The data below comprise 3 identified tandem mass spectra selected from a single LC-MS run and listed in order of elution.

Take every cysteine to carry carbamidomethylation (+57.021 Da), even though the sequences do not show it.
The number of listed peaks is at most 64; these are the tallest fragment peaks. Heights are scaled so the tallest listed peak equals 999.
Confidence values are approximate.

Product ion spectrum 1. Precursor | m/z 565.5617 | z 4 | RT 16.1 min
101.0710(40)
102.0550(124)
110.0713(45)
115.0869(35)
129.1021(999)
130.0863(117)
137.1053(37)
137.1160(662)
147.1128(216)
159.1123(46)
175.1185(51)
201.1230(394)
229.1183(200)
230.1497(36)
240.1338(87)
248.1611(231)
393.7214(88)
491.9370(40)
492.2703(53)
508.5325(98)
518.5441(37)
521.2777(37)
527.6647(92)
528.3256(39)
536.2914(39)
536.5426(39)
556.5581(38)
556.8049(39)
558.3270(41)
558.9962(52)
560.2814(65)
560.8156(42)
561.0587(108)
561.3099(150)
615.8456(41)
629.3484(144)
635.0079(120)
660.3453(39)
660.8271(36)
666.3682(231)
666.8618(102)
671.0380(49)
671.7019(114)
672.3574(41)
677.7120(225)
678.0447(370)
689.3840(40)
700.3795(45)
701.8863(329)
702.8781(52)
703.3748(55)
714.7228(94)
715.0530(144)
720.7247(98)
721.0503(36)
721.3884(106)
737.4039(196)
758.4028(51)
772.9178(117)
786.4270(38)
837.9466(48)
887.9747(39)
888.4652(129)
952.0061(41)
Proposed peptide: VEKKTEAAATTRKPESNAVTK
Est. probability: 0.99
Other possibilities: nothing close
Mass error: -2.4 ppm
Matched intensity: 62%
Cleavages seen: 11 of 20
Source protein: Microtubule-associated protein 4 (MAP4, P27816)
Taxon: Homo sapiens
Assignments:
| m/z | ion |
|---|---|
| 129.1021 | y1-H2O |
| 201.1230 | a2 |
| 678.0447 | y19^3 13C |
| 701.8863 | y13^2 |
| 666.3682 | y12^2 |
| 248.1611 | y2 |
| 677.7120 | y19^3 |
| 147.1128 | y1 |
| 229.1183 | b2 |
| 737.4039 | y14^2 |
| 561.3099 | precursor-NH3^4 |
| 102.0550 | immonium E |
| 635.0079 | y18^3 |
| 772.9178 | y15^2 |
| 130.0863 | y1-NH3 |
| 561.0587 | precursor-H2O^4 |
| 508.5325 | y19^4 |
| 720.7247 | y20^3 |
| 393.7214 | b7^2 |
| 492.2703 | y14^3 13C |
| 615.8456 | y11^2 |
| 952.0061 | y18^2 |
| 491.9370 | y14^3 |
| 887.9747 | y17^2 |
| 556.8049 | b11-H2O^2 |
| 786.4270 | b7 |
| 230.1497 | y2-H2O |

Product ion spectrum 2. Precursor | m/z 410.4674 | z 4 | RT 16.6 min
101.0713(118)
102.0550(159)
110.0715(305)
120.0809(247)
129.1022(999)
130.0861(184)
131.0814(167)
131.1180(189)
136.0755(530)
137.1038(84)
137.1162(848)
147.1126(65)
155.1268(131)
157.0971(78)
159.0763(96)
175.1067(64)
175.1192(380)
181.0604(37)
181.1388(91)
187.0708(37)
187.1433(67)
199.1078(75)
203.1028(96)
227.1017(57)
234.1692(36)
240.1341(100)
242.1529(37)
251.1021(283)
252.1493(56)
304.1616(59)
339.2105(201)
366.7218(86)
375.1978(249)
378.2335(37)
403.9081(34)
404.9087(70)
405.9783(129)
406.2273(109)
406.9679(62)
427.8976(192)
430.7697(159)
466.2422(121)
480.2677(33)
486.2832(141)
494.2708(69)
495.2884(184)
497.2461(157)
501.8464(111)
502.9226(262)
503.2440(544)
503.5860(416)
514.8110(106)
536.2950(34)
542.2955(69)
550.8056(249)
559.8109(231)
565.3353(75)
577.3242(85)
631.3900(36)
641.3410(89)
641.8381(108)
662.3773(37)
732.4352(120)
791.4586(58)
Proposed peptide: LQDYEEKTKKAER with an M+1 precursor
Est. probability: 0.90
Other possibilities: nothing close
Matched intensity: 32%
Cleavages seen: 11 of 12
Source protein: Ezrin (EZR, P15311)
Taxon: Homo sapiens
Assignments:
| m/z | ion |
|---|---|
| 136.0755 | immonium Y |
| 175.1192 | y1 |
| 550.8056 | y9-H2O^2 |
| 375.1978 | y3 |
| 559.8109 | y9^2 |
| 427.8976 | y10^3 |
| 495.2884 | y8^2 |
| 102.0550 | immonium E |
| 430.7697 | y7^2 |
| 486.2832 | y8-H2O^2 |
| 466.2422 | y11^3 |
| 732.4352 | y6 |
| 101.0713 | immonium Q |
| 641.8381 | y10^2 13C |
| 641.3410 | y10^2 |
| 366.7218 | y6^2 |
| 304.1616 | y2 |
| 252.1493 | y4^2 |
| 242.1529 | b2 |
| 631.3900 | y5 |

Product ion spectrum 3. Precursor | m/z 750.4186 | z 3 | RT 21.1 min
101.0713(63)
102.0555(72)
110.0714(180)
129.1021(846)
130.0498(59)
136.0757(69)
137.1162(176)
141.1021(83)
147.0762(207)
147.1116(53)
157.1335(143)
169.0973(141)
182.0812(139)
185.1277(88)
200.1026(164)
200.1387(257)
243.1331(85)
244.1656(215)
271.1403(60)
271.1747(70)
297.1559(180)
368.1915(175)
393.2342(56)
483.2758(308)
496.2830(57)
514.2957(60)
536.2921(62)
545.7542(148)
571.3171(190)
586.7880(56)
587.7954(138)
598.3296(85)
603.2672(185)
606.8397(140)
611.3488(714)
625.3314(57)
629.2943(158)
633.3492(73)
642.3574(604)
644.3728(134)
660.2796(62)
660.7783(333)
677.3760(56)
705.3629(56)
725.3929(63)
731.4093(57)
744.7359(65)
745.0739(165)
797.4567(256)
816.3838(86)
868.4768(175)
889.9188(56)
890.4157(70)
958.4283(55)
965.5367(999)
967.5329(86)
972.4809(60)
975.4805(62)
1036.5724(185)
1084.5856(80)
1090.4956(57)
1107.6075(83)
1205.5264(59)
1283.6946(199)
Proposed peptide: AKAKDQTKAQAAAPASVPAQAPK with an M+1 precursor
Est. probability: 0.90
Other possibilities: nothing close
Matched intensity: 65%
Cleavages seen: 13 of 22
Source protein: Large ribosomal subunit protein eL29 (RPL29, P47914)
Taxon: Homo sapiens
Assignments:
| m/z | ion |
|---|---|
| 965.5367 | y10 |
| 129.1021 | y1-H2O |
| 611.3488 | y6 |
| 642.3574 | b6 |
| 483.2758 | y10^2 |
| 200.1387 | b2 |
| 797.4567 | y8 |
| 244.1656 | y2 |
| 1283.6946 | b13 |
| 571.3171 | b11^2 |
| 1036.5724 | y11 |
| 297.1559 | int PAQ |
| 868.4768 | y9 |
| 368.1915 | int PAQA |
| 200.1026 | int AQ |
| 169.0973 | int AP |
| 606.8397 | b12^2 |
| 967.5329 | b20^2 |
| 598.3296 | b12-NH3^2 |
| 141.1021 | int AP-CO |
| 1107.6075 | y12 |
| 633.3492 | b13-H2O^2 |
| 271.1747 | b3 |
| 101.0713 | immonium Q |
| 725.3929 | b7-H2O |
| 514.2957 | b5 |
| 271.1403 | int AQA |
| 625.3314 | b6-NH3 |
| 496.2830 | b5-H2O |
| 147.1116 | y1 |

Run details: The analysed material came from Homo sapiens. Recorded for this sample: material: cell lysate; method: SILAC, Q Exactive; silac pair: MCF-10A vs MCF-7. Cleavage enzyme: trypsin. The experiment used HCD for fragmentation.